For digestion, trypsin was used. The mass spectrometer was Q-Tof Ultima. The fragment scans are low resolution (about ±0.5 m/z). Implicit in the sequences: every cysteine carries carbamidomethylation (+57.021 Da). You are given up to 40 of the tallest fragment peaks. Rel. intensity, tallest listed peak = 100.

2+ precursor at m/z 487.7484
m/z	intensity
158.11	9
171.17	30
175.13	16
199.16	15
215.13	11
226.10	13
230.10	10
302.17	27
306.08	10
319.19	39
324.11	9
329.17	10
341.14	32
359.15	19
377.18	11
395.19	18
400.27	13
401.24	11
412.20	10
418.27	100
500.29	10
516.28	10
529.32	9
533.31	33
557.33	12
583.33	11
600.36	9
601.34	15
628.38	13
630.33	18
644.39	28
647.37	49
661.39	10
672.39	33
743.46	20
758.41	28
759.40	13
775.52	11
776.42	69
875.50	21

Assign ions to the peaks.
y1 (175.13), y3 (319.19), y4 (418.27), y5 (533.31), y6 (647.37), y6 2+ (324.11), y7 (776.42), y8 (875.50), b2 (199.16), b5 (557.33), b7 (743.46), y1-NH3 (158.11), y2-NH3 (215.13), y3-NH3 (302.17), y4-H2O (400.27), y5-NH3 (516.28), y6-NH3 (630.33), y7-H2O (758.41), a2 (171.17), a5 (529.32), a6 (628.38)

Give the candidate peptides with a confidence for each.
#1 VVENDVSGR: very strong, 99%